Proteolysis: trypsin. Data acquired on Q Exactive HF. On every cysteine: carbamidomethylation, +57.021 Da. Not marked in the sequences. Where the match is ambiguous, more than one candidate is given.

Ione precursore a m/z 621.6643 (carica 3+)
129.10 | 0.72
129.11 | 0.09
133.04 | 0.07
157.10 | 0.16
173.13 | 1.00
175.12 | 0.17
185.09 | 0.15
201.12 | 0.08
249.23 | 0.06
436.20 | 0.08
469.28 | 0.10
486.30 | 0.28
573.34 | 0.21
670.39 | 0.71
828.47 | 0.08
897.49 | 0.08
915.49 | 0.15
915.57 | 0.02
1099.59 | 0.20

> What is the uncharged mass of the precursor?
1861.971 Da, i.e. (m/z − 1.00728) × 3.

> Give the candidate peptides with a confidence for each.
TVKFKCPSSGTPSPTLR
Probability correct: 0.99
Not ruled out: none in contention

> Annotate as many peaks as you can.
y1+ 175.12; y4+ 486.30; y5+ 573.34; y6+ 670.39; y8+ 828.47; y9+ 915.49; y11+ 1099.59; b2+ 201.12; y4-NH3+ 469.28; y9-H2O+ 897.49; a2+ 173.13; PS-CO internal 157.10; PS internal 185.09; FKC internal 436.20; imm(C(cam)) 133.04